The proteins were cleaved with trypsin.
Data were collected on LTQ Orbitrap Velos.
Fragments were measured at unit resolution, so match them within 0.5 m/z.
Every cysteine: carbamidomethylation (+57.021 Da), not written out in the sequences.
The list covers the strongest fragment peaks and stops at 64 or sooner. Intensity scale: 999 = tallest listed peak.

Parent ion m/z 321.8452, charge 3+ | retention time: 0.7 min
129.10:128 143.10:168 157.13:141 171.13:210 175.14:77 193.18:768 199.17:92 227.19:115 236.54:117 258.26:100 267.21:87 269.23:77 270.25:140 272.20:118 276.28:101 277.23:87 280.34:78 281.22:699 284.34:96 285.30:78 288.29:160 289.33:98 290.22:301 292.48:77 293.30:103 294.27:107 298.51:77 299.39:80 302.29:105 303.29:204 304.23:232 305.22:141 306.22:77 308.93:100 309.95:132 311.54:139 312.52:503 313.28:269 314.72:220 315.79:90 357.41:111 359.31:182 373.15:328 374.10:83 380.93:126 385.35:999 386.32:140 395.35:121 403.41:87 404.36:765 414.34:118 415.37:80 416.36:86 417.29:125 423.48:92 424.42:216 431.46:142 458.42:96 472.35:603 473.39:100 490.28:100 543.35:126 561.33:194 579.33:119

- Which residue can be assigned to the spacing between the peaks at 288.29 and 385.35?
  A gap of 97.06 fits proline (P), residue mass 97.05.

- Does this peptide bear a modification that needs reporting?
  No.

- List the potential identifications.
  GVTYSAPLR [98%]

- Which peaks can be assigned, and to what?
  385.35 is y3, 193.18 is y3^2, 404.36 is y7^2, 281.22 is b6-H2O^2, 290.22 is b6^2, 288.29 is y2, 157.13 is b2 or y1-H2O, 386.32 is y3+i, 543.35 is y5, 395.35 is b8^2 or y7-H2O^2, 579.33 is b6, 272.20 is y5^2, 258.26 is b3, 175.14 is y1